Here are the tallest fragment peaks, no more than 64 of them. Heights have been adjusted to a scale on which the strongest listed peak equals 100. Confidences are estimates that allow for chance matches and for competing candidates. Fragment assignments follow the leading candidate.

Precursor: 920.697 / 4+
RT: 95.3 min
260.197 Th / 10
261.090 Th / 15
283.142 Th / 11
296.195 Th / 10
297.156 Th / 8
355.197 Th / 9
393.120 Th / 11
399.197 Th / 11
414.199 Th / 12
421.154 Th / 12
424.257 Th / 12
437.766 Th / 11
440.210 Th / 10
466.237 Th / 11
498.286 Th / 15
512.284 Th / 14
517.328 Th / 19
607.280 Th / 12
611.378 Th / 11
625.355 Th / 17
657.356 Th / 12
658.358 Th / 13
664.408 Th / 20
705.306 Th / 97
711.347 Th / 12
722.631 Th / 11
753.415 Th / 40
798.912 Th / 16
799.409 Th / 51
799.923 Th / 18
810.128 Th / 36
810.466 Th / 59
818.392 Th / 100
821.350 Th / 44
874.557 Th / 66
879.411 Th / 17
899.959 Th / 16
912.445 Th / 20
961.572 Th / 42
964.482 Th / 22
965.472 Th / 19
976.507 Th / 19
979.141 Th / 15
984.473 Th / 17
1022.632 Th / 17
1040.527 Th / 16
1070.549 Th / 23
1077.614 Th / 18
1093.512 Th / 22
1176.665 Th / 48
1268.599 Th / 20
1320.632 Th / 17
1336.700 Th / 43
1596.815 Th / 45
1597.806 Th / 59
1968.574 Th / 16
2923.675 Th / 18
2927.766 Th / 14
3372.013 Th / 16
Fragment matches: 260.197 is y2 | 296.195 is PVV internal | 414.199 is PTQS internal | 421.154 is C[+57.0215]PY internal | 424.257 is PVVQ internal | 437.766 is y8 2+ | 517.328 is y5 | 625.355 is b6 | 664.408 is y6 | 753.415 is b7 | 798.912 is y14 2+ | 799.409 is y14 2+ isotope | 874.557 is y8 | 961.572 is y9 | 1176.665 is y11 | 1336.700 is y12 | 1596.815 is y14 | 1597.806 is y14 isotope
Peptide call: LESPVVQPTQSFMEVYSC[+57.0215]PYC[+57.0215]TNSPIFGSILK at M+1
Est. probability: 0.90
Intensity explained: 38%
Bond coverage: 10 of 31
Protein: Zinc finger protein 423 (ZNF423, Q2M1K9)
Order not fixed by the main ion series: L1-V6, P8-C18, P19-Y20, T22-N23, P25-I26, G28-I30, L31-K32

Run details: Source species: Homo sapiens. Experimental condition: strain: U2OS; treatment: hydroxyurea; time: 24 h; extract: His10-SUMO-2 conjugate purification (denaturing). Proteolysis: trypsin. Acquired with HCD fragmentation.